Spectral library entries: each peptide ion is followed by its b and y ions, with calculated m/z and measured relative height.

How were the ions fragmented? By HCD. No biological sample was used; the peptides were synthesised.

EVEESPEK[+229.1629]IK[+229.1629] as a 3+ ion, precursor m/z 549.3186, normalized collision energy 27
229.118  8 [b2]
358.161  3 [b3]
376.276  15 [y1]
423.812  7 [y3²⁺]
487.203  2 [b4]
488.334  6 [y4²⁺]
489.360  8 [y2]
536.860  100 [y5²⁺]
574.235  3 [b5]
580.376  50 [y6²⁺]
644.897  31 [y7²⁺]
709.419  48 [y8²⁺]

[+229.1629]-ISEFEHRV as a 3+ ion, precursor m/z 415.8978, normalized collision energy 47
118.086  3 [y1]
206.127  10 [y3²⁺]
274.187  24 [y2]
343.254  100 [b1]
411.246  39 [y3]
430.286  84 [b2]
540.289  13 [y4]
559.329  29 [b3]
687.357  2 [y5]

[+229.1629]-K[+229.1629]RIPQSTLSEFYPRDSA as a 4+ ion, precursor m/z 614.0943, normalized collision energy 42
177.087  2 [y2]
273.138  5 [y5²⁺]
294.218  12 [b1²⁺]
361.246  7 [b5³⁺]
372.268  14 [b2²⁺]
390.257  5 [b6³⁺]
423.940  22 [b7³⁺]
448.215  4 [y4]
461.634  5 [b8³⁺]
477.337  5 [b4²⁺]
541.366  12 [b5²⁺]
545.268  100 [y5]
584.882  17 [b6²⁺]
587.428  6 [b1]
635.406  38 [b7²⁺]
691.948  15 [b8²⁺]
708.331  35 [y6]
735.464  20 [b9²⁺]
799.985  29 [b10²⁺]
855.400  32 [y7]
984.442  8 [y8]
1071.474  17 [y9]

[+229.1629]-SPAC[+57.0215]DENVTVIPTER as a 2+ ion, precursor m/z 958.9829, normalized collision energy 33
175.119  40 [y1]
304.162  4 [y2]
317.202  100 [b1]
405.209  2 [y3]
414.255  1 [b2]
485.292  7 [b3]
502.262  65 [y4]
615.346  17 [y5]
645.323  6 [b4]
714.414  5 [y6]
760.350  25 [b5]
800.885  6 [y14²⁺]
815.462  13 [y7]
889.392  7 [b6]
914.531  5 [y8]
1003.435  8 [b7]
1028.573  7 [y9]
1102.504  6 [b8]
1157.616  15 [y10]
1203.551  6 [b9]
1272.643  3 [y11]
1302.620  7 [b10]
1415.704  8 [b11]
1432.674  3 [y12]
1503.711  1 [y13]
1600.764  9 [y14]

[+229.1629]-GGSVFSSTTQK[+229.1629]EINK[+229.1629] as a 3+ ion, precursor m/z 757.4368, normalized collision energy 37
287.192  14 [b1]
344.213  6 [b2]
376.276  100 [y1]
431.245  29 [b3]
490.319  41 [y2]
530.314  43 [b4]
545.355  16 [y5²⁺]
603.403  31 [y3]
609.385  17 [y6²⁺]
659.908  17 [y7²⁺]
677.382  28 [b5]
710.432  11 [y8²⁺]
732.445  32 [y4]
753.948  8 [y9²⁺]
764.414  24 [b6]
769.933  27 [b11²⁺]
797.464  27 [y10²⁺]
834.454  54 [b12²⁺]
851.446  16 [b7]
870.998  37 [y11²⁺]
890.996  22 [b13²⁺]
920.533  9 [y12²⁺]
948.017  30 [b14²⁺]
952.494  15 [b8]
992.559  17 [y14²⁺]
1053.541  12 [b9]
1089.703  14 [y5]
1181.600  13 [b10]

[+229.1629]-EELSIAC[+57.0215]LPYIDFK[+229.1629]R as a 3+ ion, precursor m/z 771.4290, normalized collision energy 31
175.119  20 [y1]
266.692  3 [y2²⁺]
340.226  100 [y3²⁺]
359.213  18 [b1]
397.740  6 [y4²⁺]
454.282  3 [y5²⁺]
488.255  23 [b2]
584.340  70 [y7²⁺]
601.339  19 [b3]
640.882  14 [y8²⁺]
679.445  11 [y3]
688.371  34 [b4]
720.897  12 [y9²⁺]
756.416  19 [y10²⁺]
794.472  15 [y4]
801.456  31 [b5]
812.958  10 [y11²⁺]
856.474  16 [y12²⁺]
872.493  49 [b6]
907.556  9 [y5]
913.016  14 [y13²⁺]
977.537  16 [y14²⁺]
1032.523  47 [b7]
1069.584  21 [b14²⁺]
1145.607  37 [b8]
1167.672  95 [y7]
1280.756  6 [y8]
1440.787  4 [y9]
1511.824  5 [y10]
1633.834  12 [b12]

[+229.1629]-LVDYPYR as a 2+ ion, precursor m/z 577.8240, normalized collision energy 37
175.119  35 [y1]
338.182  2 [y2]
343.254  17 [b1]
435.235  10 [y3]
442.323  9 [b2]
557.350  100 [b3]
598.298  93 [y4]
713.325  3 [y5]
720.413  36 [b4]
812.394  9 [y6]
817.466  3 [b5]

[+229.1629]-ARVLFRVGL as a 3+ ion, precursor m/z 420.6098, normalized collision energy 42
132.102  41 [y1]
189.123  24 [y2]
229.158  62 [b2²⁺]
278.692  10 [b3²⁺]
288.192  5 [y3]
301.207  37 [b1]
335.234  31 [b4²⁺]
402.261  2 [y7²⁺]
408.768  31 [b5²⁺]
444.293  19 [y4]
457.308  7 [b2]
591.361  100 [y5]
669.461  5 [b4]
704.445  41 [y6]
803.514  18 [y7]
816.529  8 [b5]

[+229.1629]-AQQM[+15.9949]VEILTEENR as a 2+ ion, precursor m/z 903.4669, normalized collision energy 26
175.119  53 [y1]
289.162  100 [y2]
301.207  80 [b1]
418.204  62 [y3]
429.266  60 [b2]
547.247  18 [y4]
557.324  50 [b3]
648.295  36 [y5]
704.360  18 [b4]
761.379  42 [y6]
803.428  22 [b5]
874.463  76 [y7]
932.471  56 [b6]
1003.505  47 [y8]
1045.555  36 [b7]
1102.574  27 [y9]
1158.639  50 [b8]
1249.609  15 [y10]
1259.687  19 [b9]
1377.668  20 [y11]
1388.729  29 [b10]
1505.726  25 [y12]
1517.772  51 [b11]

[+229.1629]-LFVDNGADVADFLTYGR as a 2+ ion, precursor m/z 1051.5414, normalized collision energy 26
175.119  10 [y1]
232.140  9 [y2]
343.254  50 [b1]
395.204  6 [y3]
490.323  39 [b2]
496.251  10 [y4]
589.391  29 [b3]
609.336  6 [y5]
704.418  100 [b4]
756.404  91 [y6]
818.461  12 [b5]
871.431  6 [y7]
942.468  10 [y8]
946.520  9 [b7]
1041.536  48 [y9]
1061.547  54 [b8]
1156.563  8 [y10]
1160.615  9 [b9]
1231.652  8 [b10]
1284.622  5 [y12]
1346.679  33 [b11]
1398.665  36 [y13]
1513.692  13 [y14]
1612.760  6 [y15]
1759.829  10 [y16]

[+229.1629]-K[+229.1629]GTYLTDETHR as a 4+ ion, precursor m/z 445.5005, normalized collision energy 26
156.593  3 [y2²⁺]
175.119  10 [y1]
207.116  8 [y3²⁺]
271.638  4 [y4²⁺]
312.178  11 [y2]
329.151  7 [y5²⁺]
373.252  20 [b3²⁺]
379.675  11 [y6²⁺]
413.226  22 [y3]
454.784  100 [b4²⁺]
511.326  60 [b5²⁺]
535.628  2 [b10³⁺]
542.268  19 [y4]
561.850  13 [b6²⁺]
619.363  40 [b7²⁺]
657.295  32 [y5]
683.885  13 [b8²⁺]
734.408  3 [b9²⁺]
758.343  20 [y6]